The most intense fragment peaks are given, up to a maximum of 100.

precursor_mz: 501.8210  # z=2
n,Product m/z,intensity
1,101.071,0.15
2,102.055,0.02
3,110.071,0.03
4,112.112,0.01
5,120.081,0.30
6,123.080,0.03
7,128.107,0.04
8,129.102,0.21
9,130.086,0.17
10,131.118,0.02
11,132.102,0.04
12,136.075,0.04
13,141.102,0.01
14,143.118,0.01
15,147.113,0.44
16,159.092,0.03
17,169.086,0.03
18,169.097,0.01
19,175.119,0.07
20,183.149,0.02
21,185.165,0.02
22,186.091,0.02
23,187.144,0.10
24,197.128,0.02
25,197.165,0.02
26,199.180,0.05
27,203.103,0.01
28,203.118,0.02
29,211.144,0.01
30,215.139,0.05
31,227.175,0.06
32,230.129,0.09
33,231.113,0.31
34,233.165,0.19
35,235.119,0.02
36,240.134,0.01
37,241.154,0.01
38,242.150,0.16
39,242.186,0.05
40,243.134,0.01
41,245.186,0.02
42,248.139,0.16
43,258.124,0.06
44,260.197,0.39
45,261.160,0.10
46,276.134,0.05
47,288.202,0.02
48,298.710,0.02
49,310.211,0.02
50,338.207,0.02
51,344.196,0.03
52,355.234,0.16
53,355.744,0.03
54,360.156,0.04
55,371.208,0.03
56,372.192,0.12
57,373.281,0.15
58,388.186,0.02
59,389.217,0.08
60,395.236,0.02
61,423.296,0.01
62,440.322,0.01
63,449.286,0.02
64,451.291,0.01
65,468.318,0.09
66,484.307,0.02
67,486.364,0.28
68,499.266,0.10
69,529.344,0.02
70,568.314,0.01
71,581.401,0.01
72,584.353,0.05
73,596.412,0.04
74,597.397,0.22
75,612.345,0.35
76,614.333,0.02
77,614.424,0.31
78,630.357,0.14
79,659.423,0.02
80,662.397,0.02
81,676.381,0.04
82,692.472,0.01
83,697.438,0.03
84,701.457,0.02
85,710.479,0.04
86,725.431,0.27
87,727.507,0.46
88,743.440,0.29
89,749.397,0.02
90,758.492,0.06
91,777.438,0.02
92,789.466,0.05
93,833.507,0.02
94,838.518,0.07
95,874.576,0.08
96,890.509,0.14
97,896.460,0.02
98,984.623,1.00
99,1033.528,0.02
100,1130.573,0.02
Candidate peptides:
- QFLQLILK: 99%
PTMs: none | Elemental formula: C49H83N11O11 | Calculated mass: 1001.6274 Da | Mass error: +0.1 ppm | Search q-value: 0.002 | Order not shown by the fragments: none
What each peak is:
727.51 y6
147.11 y1
260.20 y2
612.35 b5-H2O
614.42 y5
120.08 Imm-F
743.44 b6
486.36 y4
725.43 b6-H2O
597.40 y5-NH3
129.10 y1-H2O
233.17 internal-FL-CO
130.09 y1-NH3
355.23 internal-LQL
248.14 a2
242.15 internal-LQ
373.28 y3
101.07 a1
630.36 b5
372.19 b3-NH3
499.27 b4-H2O
261.16 internal-FL
468.32 internal-LQLI
874.58 y7
389.22 b3
838.52 b7-H2O
227.18 internal-LI
258.12 b2-H2O
242.19 y2-H2O
276.13 b2
199.18 internal-LI-CO
710.48 y6-NH3
355.74 y6-NH3(2+)
371.21 b3-H2O

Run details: The sample was taken from Nicotiana benthamiana. Sample conditions: material: leaf nuclear fractions and isolated Cajal bodies; extract: fluorescence-activated sorted nuclei and particles, crosslink reversed; method: label-free, Orbitrap Exploris 480, top20 HCD; pooled peak list. Enzymatic digestion was performed using trypsin. Processing: isotope clusters collapsed and converted to charge 1; other peaks left as measured.